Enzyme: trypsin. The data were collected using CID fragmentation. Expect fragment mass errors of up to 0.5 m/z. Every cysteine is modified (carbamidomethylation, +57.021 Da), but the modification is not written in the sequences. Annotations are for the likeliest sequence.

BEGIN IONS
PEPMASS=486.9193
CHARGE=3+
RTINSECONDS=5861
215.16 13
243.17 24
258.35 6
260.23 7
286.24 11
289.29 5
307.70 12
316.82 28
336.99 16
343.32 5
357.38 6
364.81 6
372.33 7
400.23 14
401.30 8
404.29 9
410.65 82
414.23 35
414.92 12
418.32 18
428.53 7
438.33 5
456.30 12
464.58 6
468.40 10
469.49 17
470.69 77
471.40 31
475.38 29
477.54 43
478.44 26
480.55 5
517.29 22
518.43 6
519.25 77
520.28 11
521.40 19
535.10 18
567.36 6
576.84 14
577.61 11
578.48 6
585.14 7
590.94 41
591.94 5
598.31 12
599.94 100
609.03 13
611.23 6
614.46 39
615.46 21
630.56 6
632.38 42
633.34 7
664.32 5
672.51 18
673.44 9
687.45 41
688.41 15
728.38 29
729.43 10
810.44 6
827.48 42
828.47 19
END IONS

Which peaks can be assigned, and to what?
ion	m/z
y(2) +NR	289.29
y(3) +E	418.32
y(4) +T	519.25
y(4)^2	260.23
y(5) +L	632.38
y(5)^2	316.82
y(10)^2	609.03
b(2) +LE	243.17
b(3) +E	372.33
b(5) +LE	614.46
b(6) +N	728.38
b(6)^2	364.81
b(7) +V	827.48
b(7)^2	414.23
b(8)^2 +L	470.69
b(9)^2 +T	521.40
y(3)-H2O	400.23
y(11)-H2O^2	664.32
b(7)-NH3	810.44
b(10)-H2O^2	576.84
a(2)	215.16
y(4) isotope	520.28
b(5) isotope	615.46
y(5) isotope	633.34
b(6) isotope	729.43
b(7) isotope	828.47

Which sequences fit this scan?
- LEELENVLTENR (prob. 99%)